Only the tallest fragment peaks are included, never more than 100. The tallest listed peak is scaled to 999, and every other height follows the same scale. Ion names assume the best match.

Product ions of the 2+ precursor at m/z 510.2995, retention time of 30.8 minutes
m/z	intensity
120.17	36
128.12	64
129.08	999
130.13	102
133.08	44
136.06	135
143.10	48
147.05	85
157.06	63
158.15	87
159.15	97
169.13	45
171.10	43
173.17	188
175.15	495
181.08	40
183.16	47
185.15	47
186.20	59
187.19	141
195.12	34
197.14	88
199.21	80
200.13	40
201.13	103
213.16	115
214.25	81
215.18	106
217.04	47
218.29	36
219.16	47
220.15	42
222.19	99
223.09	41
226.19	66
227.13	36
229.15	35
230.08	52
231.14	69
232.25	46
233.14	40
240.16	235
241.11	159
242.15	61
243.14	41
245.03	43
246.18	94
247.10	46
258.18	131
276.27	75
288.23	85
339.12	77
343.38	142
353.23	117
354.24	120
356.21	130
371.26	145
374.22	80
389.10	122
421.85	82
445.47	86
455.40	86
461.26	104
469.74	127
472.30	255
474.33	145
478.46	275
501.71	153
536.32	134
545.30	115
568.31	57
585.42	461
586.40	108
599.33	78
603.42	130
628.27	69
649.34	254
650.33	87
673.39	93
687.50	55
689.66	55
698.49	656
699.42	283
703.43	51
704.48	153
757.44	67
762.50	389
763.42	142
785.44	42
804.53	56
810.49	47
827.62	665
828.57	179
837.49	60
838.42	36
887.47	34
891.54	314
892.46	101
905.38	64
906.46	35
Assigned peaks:
- 158.15: y(1)-NH3
- 175.15: y(1)
- 240.16: b(2)-H2O
- 258.18: b(2)
- 276.27: y(2)
- 353.23: b(3)-H2O
- 354.24: b(3)-NH3
- 371.26: b(3)
- 536.32: y(4)
- 603.42: a(5)
- 649.34: y(5)
- 650.33: y(5) isotope
- 762.50: y(6)
- 763.42: y(6) isotope
- 891.54: y(7)
- 892.46: y(7) isotope
ID: KEILM(ox)LTR
Confidence: 99%
Modified residues: oxidation on M5
Mass error: -0.1 ppm
Share of listed intensity explained: 24%
Bond coverage: 6 of 7
Organism: Mycolicibacterium smegmatis
Observed mass: 1018.584 Da
Residues whose order the peaks leave open: M5-L6

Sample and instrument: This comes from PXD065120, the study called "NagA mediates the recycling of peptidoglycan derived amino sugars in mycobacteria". This one is from Mycolicibacterium smegmatis. Conditions of this sample: material: whole cells; medium: Middlebrook 7H9; time: mid-exponential phase (OD600 0.8); genotype: wild type. Proteins were cut into peptides with trypsin. The instrument in this experiment was Orbitrap Fusion. Fragment tolerance: 0.5 m/z.